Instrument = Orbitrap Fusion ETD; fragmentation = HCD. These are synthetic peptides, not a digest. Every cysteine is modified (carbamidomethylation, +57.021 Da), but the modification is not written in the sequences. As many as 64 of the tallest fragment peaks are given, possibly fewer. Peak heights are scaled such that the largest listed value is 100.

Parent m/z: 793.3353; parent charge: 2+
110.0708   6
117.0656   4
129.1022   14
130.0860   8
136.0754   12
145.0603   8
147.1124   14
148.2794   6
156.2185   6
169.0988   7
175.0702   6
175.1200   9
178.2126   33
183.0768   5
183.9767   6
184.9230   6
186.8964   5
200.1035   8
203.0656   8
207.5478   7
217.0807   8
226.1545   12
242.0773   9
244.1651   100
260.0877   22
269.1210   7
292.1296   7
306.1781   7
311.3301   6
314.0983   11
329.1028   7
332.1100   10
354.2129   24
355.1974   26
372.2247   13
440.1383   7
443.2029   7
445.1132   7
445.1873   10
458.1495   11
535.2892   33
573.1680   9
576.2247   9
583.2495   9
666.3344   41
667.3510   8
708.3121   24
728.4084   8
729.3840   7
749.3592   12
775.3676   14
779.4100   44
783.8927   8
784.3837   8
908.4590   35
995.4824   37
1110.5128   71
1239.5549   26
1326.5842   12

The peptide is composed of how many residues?
14 residues.

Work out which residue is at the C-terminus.
K, that is, lysine.

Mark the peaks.
y(1) +K (147.1124), y(2) +P (244.1651), y(3) +Q (372.2247), y(4) +Y (535.2892), y(5) +M (666.3344), y(6) +L (779.4100), y(7) +E (908.4590), y(8) +S (995.4824), y(9) +D (1110.5128), y(10) +E (1239.5549), y(11) +S (1326.5842), b(2) +GS (145.0603), b(3) +D (260.0877), y(1)-18 (129.1022), y(1)-17 (130.0860), y(2)-18 (226.1545), y(3)-18 (354.2129), y(3)-17 (355.1974), b(3)-18 (242.0773), b(5)-18 (458.1495), a(2) (117.0656), int SD-28 (175.0702), int SD (203.0656), int SE (217.0807), int YQ (292.1296), int DSE-18 (314.0983), int DSE (332.1100), int DSEL (445.1873), Y immonium (136.0754)

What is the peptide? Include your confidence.
#1 GSDSEDSELMYQPK, almost certain

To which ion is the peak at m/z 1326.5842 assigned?
The m/z 1326.5842 peak is y(11), meaning the last 11 residues (SEDSELMYQPK), charge 1+.

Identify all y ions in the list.
y1, y2, y3, y4, y5, y6, y7, y8, y9, y10 and y11.